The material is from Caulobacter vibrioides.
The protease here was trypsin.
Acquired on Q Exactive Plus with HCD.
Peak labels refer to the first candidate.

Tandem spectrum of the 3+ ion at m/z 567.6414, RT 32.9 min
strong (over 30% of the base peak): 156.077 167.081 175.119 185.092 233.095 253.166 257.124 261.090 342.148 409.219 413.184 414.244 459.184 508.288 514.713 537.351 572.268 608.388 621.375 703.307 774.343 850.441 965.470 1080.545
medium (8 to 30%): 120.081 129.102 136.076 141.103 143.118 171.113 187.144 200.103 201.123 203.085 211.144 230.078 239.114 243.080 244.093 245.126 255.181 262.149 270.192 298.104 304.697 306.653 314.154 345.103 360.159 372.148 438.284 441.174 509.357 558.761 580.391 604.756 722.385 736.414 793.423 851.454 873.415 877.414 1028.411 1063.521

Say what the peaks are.
y4 508.288, b5 537.351, y3 409.219, b6 608.388, y9 965.470, y5 621.375, y8 850.441, b2-17 253.166, b11 1080.545, y1 175.119, a5 509.357, b2 270.192, a6 580.391, b4 438.284, y7 793.423, y2 262.149, immonium F 120.081, b6^2 304.697, b11-17 1063.521, int(DGGD) 345.103, y2-17 245.126, int(DGG) 230.078

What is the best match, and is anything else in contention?
* IRPAVAQDGGDIVFSR (confidence 0.99)